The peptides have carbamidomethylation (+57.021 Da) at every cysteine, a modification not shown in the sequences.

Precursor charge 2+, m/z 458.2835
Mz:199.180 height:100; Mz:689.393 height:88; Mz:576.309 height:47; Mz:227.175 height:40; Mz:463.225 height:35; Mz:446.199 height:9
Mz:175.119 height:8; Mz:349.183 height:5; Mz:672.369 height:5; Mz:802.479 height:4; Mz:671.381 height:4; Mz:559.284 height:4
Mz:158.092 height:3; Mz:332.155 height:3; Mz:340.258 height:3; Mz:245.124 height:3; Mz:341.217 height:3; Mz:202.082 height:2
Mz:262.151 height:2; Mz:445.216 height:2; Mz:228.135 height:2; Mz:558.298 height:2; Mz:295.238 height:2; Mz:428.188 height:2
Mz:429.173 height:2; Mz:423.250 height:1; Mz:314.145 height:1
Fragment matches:
  175.12 y1 +R
  262.15 y2 +S
  349.18 y3 +S
  463.23 y4 +N
  576.31 y5 +I
  689.39 y6 +I
  802.48 y7 +I
  227.18 b2 +LI
  340.26 b3 +I
  158.09 y1-17
  245.12 y2-17
  332.16 y3-17
  445.22 y4-18
  446.20 y4-17
  558.30 y5-18
  559.28 y5-17
  671.38 y6-18
  672.37 y6-17
  199.18 a2
  202.08 NS internal
  228.14 IN internal
  341.22 IIN internal
Candidate sequences:
  LIIINSSR | 99%
Modifications: none
Precursor mass error: -2.7 ppm
Explained intensity: 98%
Bonds covered: 7 of 7
From protein: Probable imidazolonepropionase (AMDHD1, Q96NU7)
Position in protein: 391-398
Protein's organism: Homo sapiens

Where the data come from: In terms of species, the sample is from Homo sapiens. Fragmentation was carried out by HCD.